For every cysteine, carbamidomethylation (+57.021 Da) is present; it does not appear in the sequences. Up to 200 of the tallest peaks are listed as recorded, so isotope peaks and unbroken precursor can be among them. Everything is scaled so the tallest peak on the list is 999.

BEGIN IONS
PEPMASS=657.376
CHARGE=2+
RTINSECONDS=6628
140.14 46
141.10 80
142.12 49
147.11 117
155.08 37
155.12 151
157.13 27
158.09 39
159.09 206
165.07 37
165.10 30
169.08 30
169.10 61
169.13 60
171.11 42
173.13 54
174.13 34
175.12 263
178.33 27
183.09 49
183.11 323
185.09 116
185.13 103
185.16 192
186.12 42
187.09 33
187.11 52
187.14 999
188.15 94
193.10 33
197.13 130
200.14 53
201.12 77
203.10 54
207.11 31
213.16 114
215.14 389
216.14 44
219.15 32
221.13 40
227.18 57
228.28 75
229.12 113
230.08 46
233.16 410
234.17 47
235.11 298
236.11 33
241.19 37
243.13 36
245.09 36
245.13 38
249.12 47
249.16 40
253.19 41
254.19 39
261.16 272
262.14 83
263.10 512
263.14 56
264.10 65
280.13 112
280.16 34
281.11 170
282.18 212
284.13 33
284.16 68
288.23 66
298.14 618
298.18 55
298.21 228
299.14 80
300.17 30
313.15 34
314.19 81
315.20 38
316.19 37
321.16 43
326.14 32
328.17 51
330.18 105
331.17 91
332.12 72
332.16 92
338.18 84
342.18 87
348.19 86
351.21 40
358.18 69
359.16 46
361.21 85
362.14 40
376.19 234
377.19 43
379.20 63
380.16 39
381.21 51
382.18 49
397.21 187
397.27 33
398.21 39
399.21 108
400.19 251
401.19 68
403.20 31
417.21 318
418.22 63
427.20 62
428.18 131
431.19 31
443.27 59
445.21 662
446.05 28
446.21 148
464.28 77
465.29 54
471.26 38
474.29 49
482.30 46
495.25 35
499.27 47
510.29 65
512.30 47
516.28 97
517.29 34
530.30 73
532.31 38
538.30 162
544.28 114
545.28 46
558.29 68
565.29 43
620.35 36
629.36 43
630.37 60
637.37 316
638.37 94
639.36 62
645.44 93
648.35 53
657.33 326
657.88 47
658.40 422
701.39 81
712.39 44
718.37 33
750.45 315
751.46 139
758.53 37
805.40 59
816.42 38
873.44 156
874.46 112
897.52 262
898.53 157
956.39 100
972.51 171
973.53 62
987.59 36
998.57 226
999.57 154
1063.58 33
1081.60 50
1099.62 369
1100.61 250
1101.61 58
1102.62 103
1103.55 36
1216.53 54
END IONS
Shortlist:
1. TLTTFIVSLYR	0.99
Modified residues: none; Chemical formula: C62H100N14O17; Theoretical neutral mass: 1312.7391 Da; Cleavages seen: 8 of 10; Precursor neutral mass: 1312.737 Da; Residues whose order the peaks leave open: T1-L2, S8-L9
Matched peaks:
158.09 y1-NH3
175.12 y1
187.14 a2
188.15 a2 isotope
197.13 b2-H2O
215.14 b2
298.18 b3-H2O
316.19 b3
321.16 y2-NH3
338.18 y2
538.30 y4
620.35 y5-NH3
637.37 y5
638.37 y5 isotope
750.45 y6
751.46 y6 isotope
897.52 y7
898.53 y7 isotope
998.57 y8
999.57 y8 isotope
1081.60 y9-H2O
1099.62 y9

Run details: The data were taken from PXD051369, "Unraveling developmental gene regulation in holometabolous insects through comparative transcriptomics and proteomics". The sample is from Bombyx mori. Protein cleavage by trypsin. Instrument = Orbitrap Exploris 480; fragmentation = HCD.